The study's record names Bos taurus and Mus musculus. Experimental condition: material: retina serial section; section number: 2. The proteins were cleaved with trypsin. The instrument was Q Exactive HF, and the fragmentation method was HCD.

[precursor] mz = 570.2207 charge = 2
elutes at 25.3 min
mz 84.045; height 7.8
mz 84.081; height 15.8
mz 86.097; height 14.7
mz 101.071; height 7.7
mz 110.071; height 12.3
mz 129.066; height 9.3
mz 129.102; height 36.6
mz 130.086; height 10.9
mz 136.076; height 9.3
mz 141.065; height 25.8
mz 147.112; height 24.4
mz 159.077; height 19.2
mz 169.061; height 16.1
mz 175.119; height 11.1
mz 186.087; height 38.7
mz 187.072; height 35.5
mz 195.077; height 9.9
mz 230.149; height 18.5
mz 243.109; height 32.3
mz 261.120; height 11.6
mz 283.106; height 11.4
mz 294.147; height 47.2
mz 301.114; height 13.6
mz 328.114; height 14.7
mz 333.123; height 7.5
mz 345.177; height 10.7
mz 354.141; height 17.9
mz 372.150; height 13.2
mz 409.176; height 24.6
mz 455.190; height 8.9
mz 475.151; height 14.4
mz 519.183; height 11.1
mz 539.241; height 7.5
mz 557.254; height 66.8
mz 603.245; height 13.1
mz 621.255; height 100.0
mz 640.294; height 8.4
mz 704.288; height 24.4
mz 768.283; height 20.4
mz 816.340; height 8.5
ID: ADGQM(+15.99)PDDM(+15.99)K - very strong
Modifications: oxidation on M5 and oxidation on M9
Elemental formula: C43H70N12O20S2
Monoisotopic mass: 1138.4271 Da
Precursor mass error: -0.2 ppm
Explained intensity: 79%
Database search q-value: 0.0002
From protein: Rhodopsin kinase GRK1 (Grk1, Q9WVL4)
Protein positions: 536-545
Peak annotations: {"imm(Q-NH3)": 84.045, "imm(K-NH3)": 84.081, "imm(Q)": 101.071, "y1-H2O": 129.102, "y1-NH3": 130.086, "y1": 147.112, "a2": 159.077, "b2-H2O": 169.061, "int GQ": 186.087, "b2": 187.072, "y2-CH4SO": 230.149, "y2": 294.147, "int DGQ": 301.114, "int PDD": 328.114, "int GQM(+15.99)": 333.123, "y3-CH4SO": 345.177, "b4-H2O": 354.141, "b4": 372.150, "y3": 409.176, "b5-CH4SO": 455.190, "int M(+15.99)PDD": 475.151, "b5": 519.183, "y5-CH4SO": 557.254, "y5-H2O": 603.245, "y5": 621.255, "y6-CH4SO": 704.288, "y6": 768.283}